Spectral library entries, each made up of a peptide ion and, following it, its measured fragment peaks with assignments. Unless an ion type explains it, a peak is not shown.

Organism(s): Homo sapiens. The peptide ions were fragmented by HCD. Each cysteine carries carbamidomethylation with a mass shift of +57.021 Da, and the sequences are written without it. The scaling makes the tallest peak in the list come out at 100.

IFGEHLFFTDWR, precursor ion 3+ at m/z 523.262
110.071(63) <imm(H)>
120.081(75) <imm(F)>
158.092(2) <y1-NH3>
159.091(10) <imm(W)>
175.119(19) <y1>
217.082(2) <internal TD>
223.154(8) <internal HL-CO>
233.164(25) <a2>
251.149(12) <internal HL>
267.108(3) <internal EH>
306.117(4) <internal GEH-H2O>
324.128(24) <internal GEH>
344.169(3) <y2-NH3>
361.197(100) <y2>
437.213(9) <internal GEHL>
471.197(10) <internal FGEH>
476.222(2) <y3>
556.283(12) <a5>
561.277(3) <y8^2>
577.272(4) <y4>
584.281(18) <b5>
654.308(2) <y10^2>
724.340(12) <y5>
727.851(6) <y11^2>
728.347(9) <y11^2 13C>
871.408(40) <y6>
984.490(16) <y7>
1121.551(3) <y8>
Estimated probability: 0.99

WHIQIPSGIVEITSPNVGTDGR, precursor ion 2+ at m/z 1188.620
110.072(3) <imm(H)>
159.092(3) <imm(W)>
175.119(3) <y1>
223.155(2) <internal HI-CO>
232.141(13) <y2>
242.149(3) <internal IQ>
251.150(8) <internal HI>
286.140(2) <internal TSP>
296.150(3) <a2>
324.146(58) <b2>
379.208(5) <internal HIQ>
437.231(40) <b3>
492.297(3) <internal HIQI>
505.238(7) <y5>
537.295(2) <a4>
548.258(2) <b4-NH3>
565.289(40) <b4>
650.378(18) <a5>
661.347(9) <b5-NH3>
678.373(77) <b5>
815.398(14) <y8>
849.942(2) <y17^2>
850.443(3) <y17^2 13C>
902.434(10) <y9>
1003.480(14) <y10>
1032.564(3) <b9>
1095.568(3) <y21^2>
1116.561(7) <y11>
1131.638(3) <b10>
1180.102(8) <p-NH3^2>
1245.607(13) <y12>
1344.675(8) <y13>
1457.772(3) <y14>
1514.774(3) <y15>
1601.808(7) <y16>
1680.839(2) <y17-H2O>
1681.839(6) <y17-NH3>
1698.872(100) <y17>
1811.952(11) <y18>
1922.995(5) <y19-NH3>
1940.015(10) <y19>
Estimated probability: 0.99

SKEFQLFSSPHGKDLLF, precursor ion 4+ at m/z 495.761
110.071(8) <imm(H)>
120.080(100) <imm(F)>
147.076(2) <internal SS-CO>
166.086(17) <y1>
175.071(2) <internal SS>
198.123(2) <b2-H2O>
201.123(2) <internal DL-CO>
207.110(4) <internal FS-CO>
216.133(8) <b2>
217.095(2) <internal FS-H2O>
229.117(2) <internal DL>
235.108(3) <internal FS>
261.158(2) <y2-H2O>
276.134(3) <internal FQ>
279.169(6) <y2>
310.653(3) <b5^2>
327.165(8) <b3-H2O>
345.176(9) <b3>
415.233(4) <y7^2>
454.253(4) <y12^3>
454.752(4) <y8-H2O^2>
463.756(7) <y8^2>
474.236(2) <b4-H2O>
492.243(4) <b4>
507.274(2) <y4>
541.782(4) <y10-H2O^2>
550.790(5) <y10^2>
603.273(3) <b5-NH3>
620.298(4) <b5>
624.322(5) <y11^2>
648.340(3) <internal PHGKDL>
692.396(3) <y6>
716.369(2) <b6-NH3>
829.456(2) <y7>
926.501(3) <y8>
1082.553(4) <y10-H2O>
1100.575(1) <y10>
Estimated probability: 0.99